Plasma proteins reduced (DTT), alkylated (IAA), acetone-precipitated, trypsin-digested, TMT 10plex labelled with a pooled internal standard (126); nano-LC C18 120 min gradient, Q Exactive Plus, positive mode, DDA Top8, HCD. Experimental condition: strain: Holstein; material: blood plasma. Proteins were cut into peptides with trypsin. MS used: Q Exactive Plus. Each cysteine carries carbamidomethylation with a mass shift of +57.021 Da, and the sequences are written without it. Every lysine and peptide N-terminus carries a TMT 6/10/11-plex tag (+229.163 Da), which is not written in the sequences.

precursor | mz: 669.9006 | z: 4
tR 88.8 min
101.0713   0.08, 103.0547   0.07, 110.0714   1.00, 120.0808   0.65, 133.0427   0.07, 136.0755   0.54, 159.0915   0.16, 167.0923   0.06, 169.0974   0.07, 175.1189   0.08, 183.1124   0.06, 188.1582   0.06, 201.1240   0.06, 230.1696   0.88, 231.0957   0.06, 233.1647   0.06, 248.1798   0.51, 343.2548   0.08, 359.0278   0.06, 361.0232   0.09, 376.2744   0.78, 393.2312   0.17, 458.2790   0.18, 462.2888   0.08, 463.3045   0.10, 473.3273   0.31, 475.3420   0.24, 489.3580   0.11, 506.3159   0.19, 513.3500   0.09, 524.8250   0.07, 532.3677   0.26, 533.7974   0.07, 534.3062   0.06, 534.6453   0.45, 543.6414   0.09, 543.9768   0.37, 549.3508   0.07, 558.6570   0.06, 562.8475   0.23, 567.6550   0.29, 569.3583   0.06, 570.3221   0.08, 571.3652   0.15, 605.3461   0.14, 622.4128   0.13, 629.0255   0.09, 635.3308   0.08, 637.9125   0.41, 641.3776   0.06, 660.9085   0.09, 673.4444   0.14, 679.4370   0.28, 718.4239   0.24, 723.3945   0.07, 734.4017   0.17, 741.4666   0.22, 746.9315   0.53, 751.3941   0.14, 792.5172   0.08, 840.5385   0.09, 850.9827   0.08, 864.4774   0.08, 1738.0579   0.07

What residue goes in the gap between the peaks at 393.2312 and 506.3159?
With a residue mass of 113.0841, leucine or isoleucine (L/I) matches the gap of 113.0847.

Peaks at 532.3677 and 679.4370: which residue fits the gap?
Observed difference: 147.0693. Matching residue: phenylalanine (F). Residue mass: 147.0684.

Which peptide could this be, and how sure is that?
YIFNKPVDGHALAIFGVK [0.99]

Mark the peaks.
376.2744: y1; 475.3420: y2; 532.3677: y3; 679.4370: y4; 792.5172: y5; 393.2312: b1; 506.3159: b2; 562.8475: b5++; 660.9085: b7++; 718.4239: b8++; 746.9315: b9++; 543.9768: b10+++; 850.9827: b11++; 567.6550: b11+++; 605.3461: b12+++; 629.0255: b13+++; 569.3583: NKP internal; 110.0714: imm. H; 120.0808: imm. F; 136.0755: imm. Y; 230.1696: tag ion

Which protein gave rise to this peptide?
Complement C3 (LOC528040, E1B805), residues 263 to 280.